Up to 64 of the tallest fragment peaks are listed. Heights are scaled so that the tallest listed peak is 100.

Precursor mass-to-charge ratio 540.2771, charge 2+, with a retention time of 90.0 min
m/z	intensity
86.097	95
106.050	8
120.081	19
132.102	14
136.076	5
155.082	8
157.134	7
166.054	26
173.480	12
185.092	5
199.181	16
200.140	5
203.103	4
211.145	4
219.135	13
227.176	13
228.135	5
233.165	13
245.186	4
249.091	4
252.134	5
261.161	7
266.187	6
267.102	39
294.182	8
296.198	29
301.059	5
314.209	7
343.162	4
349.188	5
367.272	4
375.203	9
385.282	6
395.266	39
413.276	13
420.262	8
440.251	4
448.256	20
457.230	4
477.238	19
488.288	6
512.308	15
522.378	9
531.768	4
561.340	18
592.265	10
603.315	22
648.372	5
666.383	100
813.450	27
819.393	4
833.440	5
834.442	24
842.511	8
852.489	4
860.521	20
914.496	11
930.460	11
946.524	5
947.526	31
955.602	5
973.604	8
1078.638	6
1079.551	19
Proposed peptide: FLNIDPITM[+15.9949], 99%
Mods: oxidation on M9
Formula: C49H78N10O15S
Calculated mass: 1078.5369 Da
Precursor error: +2.6 ppm
Intensity explained: 38%
Protein match: ERBB receptor feedback inhibitor 1 (ERRFI1, Q9UJM3)
Protein positions: 44-52
Protein's organism: Homo sapiens
Observed mass: 1078.540 Da
Stretches of unproven order: F1-L2, P6-I7
Peak identities: 166.054 -> y1+; 267.102 -> y2+; 477.238 -> y4+; 592.265 -> y5+; 819.393 -> y7+; 261.161 -> b2+; 375.203 -> b3+; 488.288 -> b4+; 603.315 -> b5+; 813.450 -> b7+; 914.496 -> b8+; 203.103 -> y2-CH4SO+; 249.091 -> y2-H2O+; 233.165 -> a2+; 531.768 -> p-NH3++; 1079.551 -> p+; 343.162 -> internal NID; 86.097 -> imm(L/I); 120.081 -> imm(F)
Probably co-isolated: LLSVPGPPVLS (2+), giving 106.050 -> y1+; 219.135 -> y2+; 227.176 -> b2+; 314.209 -> b3+; 413.276 -> b4+; 512.308 -> y5+; 666.383 -> y7+; 852.489 -> y9+; 860.521 -> b9+; 973.604 -> b10+

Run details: Organism(s): Homo sapiens. Experimental condition: run type: fraction series; strain: SK-N-MC expressing HLA-A*02:01; material: cells; health: Ewing sarcoma; treatment: untreated; extract: HLA class I peptides (bb7.2 immunoprecipitation); fraction: 5. The peptides went into the measurement without being digested by a protease. These spectra were measured on Orbitrap Fusion.